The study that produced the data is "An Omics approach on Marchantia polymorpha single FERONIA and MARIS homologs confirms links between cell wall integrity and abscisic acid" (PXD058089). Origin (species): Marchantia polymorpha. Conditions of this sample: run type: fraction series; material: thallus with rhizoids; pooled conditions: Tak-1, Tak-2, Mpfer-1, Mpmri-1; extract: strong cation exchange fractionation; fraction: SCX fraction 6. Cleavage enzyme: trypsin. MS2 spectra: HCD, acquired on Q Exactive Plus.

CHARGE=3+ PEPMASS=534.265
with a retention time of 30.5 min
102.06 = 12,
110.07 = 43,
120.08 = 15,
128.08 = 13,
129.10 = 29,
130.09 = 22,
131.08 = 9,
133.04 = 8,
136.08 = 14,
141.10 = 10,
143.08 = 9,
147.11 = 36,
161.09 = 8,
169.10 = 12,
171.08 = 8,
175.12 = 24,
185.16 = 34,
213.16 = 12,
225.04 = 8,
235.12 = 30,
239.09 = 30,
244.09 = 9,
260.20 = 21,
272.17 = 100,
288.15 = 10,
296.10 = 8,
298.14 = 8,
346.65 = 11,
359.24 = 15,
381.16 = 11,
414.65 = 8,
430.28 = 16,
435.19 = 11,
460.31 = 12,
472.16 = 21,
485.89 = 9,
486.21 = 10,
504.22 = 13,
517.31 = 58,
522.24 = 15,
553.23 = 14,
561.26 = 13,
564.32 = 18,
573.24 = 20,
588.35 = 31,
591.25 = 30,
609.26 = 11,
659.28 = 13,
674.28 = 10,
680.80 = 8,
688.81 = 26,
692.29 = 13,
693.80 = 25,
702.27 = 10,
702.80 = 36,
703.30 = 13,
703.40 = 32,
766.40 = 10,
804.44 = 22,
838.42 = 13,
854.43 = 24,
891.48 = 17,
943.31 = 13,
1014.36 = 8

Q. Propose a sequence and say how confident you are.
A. {"HPAESSTSTNESILK": 0.99}

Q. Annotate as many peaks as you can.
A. 102.06 [imm. E] | 110.07 [imm. H] | 129.10 [y(1)-18] | 130.09 [y(1)-17] | 147.11 [y(1)] | 235.12 [b(2)] | 260.20 [y(2)] | 288.15 [b(3)-18] | 298.14 [int(PAE)] | 346.65 [b(7)-18^2] | 435.19 [b(4)] | 460.31 [y(4)] | 504.22 [b(5)-18] | 591.25 [b(6)-18] | 609.26 [b(6)] | 692.29 [b(7)-18] | 703.40 [y(6)] | 804.44 [y(7)] | 891.48 [y(8)]

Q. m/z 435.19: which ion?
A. The peak at m/z 435.19 is b(4): the first 4 residues (HPAE), charge 1+.

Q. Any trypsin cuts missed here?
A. The peptide contains none.